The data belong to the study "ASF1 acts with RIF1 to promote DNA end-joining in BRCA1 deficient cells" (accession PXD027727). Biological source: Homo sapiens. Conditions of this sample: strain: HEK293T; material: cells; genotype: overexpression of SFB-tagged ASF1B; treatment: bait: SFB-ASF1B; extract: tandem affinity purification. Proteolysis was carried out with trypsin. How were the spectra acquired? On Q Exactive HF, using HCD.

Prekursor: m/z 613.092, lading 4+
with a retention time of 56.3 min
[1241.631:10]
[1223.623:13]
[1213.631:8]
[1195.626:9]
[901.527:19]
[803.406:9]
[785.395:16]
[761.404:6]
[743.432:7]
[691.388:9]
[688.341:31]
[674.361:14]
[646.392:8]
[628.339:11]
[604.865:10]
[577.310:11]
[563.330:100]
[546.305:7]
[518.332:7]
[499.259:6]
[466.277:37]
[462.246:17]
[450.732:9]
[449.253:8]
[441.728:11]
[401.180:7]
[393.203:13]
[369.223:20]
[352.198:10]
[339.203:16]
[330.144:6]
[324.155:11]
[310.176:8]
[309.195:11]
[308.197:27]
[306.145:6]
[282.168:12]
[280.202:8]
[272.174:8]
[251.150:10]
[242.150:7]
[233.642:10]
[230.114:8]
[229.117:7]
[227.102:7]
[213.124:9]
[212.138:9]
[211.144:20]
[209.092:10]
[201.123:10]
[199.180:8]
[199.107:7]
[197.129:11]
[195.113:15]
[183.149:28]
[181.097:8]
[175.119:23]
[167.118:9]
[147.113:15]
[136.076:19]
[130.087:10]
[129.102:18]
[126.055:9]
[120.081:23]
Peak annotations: 175.12 is y1 | 272.17 is y2 | 369.22 is y3 | 466.28 is y4 | 233.64 is y4++ | 563.33 is y5 | 282.17 is y5++ | 691.39 is y6 | 901.53 is y8 | 604.87 is y11++ | 227.10 is b2 | 324.16 is b3 | 577.31 is b5 | 803.41 is b7 | 450.73 is b8++ | 499.26 is b9++ | 1241.63 is b11 | 352.20 is y3-NH3 | 449.25 is y4-NH3 | 546.31 is y5-NH3 | 674.36 is y6-NH3 | 209.09 is b2-H2O | 306.15 is b3-H2O | 462.25 is b4-H2O | 688.34 is b6-H2O | 785.40 is b7-H2O | 393.20 is b7-H2O++ | 441.73 is b8-H2O++ | 1223.62 is b11-H2O | 199.11 is a2 | 1213.63 is a11 | 167.12 is int PP-CO | 183.15 is int PL-CO | 195.11 is int PP | 211.14 is int PL | 242.15 is int LQ | 308.20 is int PPL | 339.20 is int PLQ | 518.33 is int PPLPL | 646.39 is int PPLPLQ | 120.08 is immonium F
Proposed sequence: EPPRPEPPPPFPPLPLQPPPPR
Confidence: 0.99
Modified residues: none
Monoisotopic mass: 2448.3318 Da
Share of listed intensity explained: 74%
Bond coverage: 14 of 21
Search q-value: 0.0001
Protein's organism: Homo sapiens
Measured neutral mass: 2448.339 Da
Order taken from the database: E1-P2, R4-P5, E6-P7, P10-F11, P12-L14, P15-L16